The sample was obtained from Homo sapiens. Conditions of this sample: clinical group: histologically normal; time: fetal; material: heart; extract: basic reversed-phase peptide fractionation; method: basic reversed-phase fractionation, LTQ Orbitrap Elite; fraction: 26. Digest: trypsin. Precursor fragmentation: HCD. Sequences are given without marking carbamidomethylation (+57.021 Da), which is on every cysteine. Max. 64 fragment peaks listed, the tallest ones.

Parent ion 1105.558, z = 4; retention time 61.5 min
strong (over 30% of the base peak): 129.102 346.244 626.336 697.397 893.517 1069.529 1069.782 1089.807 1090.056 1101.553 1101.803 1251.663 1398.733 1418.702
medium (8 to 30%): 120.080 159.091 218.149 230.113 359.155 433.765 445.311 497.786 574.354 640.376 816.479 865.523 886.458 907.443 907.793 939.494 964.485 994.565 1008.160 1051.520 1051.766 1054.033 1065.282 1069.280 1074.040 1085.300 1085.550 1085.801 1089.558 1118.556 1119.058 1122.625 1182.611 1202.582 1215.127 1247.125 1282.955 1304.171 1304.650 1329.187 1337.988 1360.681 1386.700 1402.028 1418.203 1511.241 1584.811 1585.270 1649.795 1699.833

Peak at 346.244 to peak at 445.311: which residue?
Gap of 99.067 observed, consistent with residue mass 99.068 for valine (V).

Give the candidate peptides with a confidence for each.
1) LREQLGPVTQEFWDNLEKETEGLRQEM(ox)SKDLEEVKAK: firm

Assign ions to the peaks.
218.15 (y2), 346.24 (y3), 445.31 (y4), 574.35 (y5), 816.48 (y7), 1054.03 (y18^2), 1118.56 (y19^2), 1182.61 (y20^2), 1247.13 (y21^2), 1360.68 (y23^2), 1418.20 (y24^2), 1511.24 (y25^2), 640.38 (b5), 697.40 (b6), 893.52 (b8), 994.57 (b9), 497.79 (b9^2), 1122.63 (b10), 1251.66 (b11), 626.34 (b11^2), 1398.73 (b12), 1584.81 (b13), 1699.83 (b14), 907.44 (b15^2), 129.10 (y1-H2O), 1215.13 (y21-CH4SO^2), 865.52 (a8), 1089.56 (prec-CH4SO^4), 359.16 (internal-TQE), 120.08 (immonium F), 159.09 (immonium W), 1089.81 (prec-CH4SO^4 isotope), 1090.06 (prec-CH4SO^4 2nd isotope), 1119.06 (y19^2 isotope), 1418.70 (y24^2 isotope)

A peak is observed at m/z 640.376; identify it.
m/z: 640.376 | Ion: b5 | Description: the first 5 residues (LREQL), charge 1+

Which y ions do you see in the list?
y2, y3, y4, y5, y7, y18, y19, y20, y21, y23, y24 and y25.